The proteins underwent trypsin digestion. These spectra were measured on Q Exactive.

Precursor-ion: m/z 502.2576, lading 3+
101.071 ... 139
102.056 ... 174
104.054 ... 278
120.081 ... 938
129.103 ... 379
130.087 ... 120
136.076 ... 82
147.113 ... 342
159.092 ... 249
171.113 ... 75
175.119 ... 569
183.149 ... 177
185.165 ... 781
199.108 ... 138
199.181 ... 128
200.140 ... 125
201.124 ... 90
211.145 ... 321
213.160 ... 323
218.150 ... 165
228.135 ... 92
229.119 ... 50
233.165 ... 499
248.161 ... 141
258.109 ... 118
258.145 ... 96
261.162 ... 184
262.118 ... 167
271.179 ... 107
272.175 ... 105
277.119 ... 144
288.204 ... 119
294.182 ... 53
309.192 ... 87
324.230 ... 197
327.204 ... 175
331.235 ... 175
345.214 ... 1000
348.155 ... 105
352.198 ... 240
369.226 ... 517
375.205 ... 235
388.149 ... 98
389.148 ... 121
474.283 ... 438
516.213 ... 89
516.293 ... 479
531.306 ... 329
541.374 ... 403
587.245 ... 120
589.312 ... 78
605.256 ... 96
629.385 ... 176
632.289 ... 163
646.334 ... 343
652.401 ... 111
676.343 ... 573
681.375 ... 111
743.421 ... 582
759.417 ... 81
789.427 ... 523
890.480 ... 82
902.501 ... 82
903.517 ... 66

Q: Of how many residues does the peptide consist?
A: It contains 13 residues.

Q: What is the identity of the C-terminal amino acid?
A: That is lysine (K).

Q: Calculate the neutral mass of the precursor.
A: In daltons, 1503.751, from (m/z − 1.00728) × 3.

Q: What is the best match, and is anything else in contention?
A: QEFEAMVEPLLAK - probable, 90%

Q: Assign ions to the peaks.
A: 120.08 imm(F), 541.37 y5, 129.10 y1-H2O, 147.11 y1, 104.05 imm(M), 324.23 internal-PLL, 331.24 y3, 102.06 imm(E), 218.15 y2, 101.07 a1, 200.14 y2-H2O, 130.09 y1-NH3, 587.25 b5-H2O, 258.11 b2, 652.40 y6-H2O, 348.16 internal-FEA, 388.15 b3-NH3, 605.26 b5, 201.12 y2-NH3, 516.21 b4-H2O

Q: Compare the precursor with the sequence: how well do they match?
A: Against the calculated m/z of 502.2620, the error is -8.9 ppm.

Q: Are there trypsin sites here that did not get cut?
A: None present.